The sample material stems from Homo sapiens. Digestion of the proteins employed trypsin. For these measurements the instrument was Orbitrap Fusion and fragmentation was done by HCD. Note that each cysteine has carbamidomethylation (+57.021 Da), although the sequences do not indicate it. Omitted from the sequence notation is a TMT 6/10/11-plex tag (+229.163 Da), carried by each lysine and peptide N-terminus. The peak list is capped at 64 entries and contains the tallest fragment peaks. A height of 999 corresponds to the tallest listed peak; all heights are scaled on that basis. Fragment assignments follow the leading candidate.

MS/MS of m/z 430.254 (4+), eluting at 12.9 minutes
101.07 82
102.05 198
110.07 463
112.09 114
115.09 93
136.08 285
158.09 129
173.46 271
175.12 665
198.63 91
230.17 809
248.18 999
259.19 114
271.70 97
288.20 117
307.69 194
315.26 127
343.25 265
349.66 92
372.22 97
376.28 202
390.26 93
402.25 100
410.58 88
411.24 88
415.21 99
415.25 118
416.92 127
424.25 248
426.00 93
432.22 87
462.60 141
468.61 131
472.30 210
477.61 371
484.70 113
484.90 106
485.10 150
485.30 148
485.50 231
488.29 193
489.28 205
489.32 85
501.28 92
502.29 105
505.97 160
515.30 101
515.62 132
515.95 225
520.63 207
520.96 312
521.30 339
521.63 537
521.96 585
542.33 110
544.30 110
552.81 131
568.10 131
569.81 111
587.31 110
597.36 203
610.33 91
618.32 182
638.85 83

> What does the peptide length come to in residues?
Length: 10 residues.

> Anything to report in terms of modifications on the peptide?
No, none to report.

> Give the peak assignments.
175.12 = y1, 288.20 = y2, 402.25 = y3, 489.28 = y4, 618.32 = y5, 488.29 = y6++, 552.81 = y7++, 610.33 = y8++, 343.25 = b1, 307.69 = b3++, 372.22 = b4++, 410.58 = b6+++, 477.61 = b8+++, 515.30 = b9+++, 158.09 = y1-NH3, 544.30 = y7-NH3++, 597.36 = b3-NH3, 542.33 = b5-NH3++, 315.26 = a1, 426.00 = precursor-NH3++++, 102.05 = Imm-E, 112.09 = Imm-R-NH3, 230.17 = tag ion

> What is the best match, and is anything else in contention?
LRDEKESNLR
Conf.: firm

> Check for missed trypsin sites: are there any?
Yes, 2; the enzyme did not cut after R2 and K5.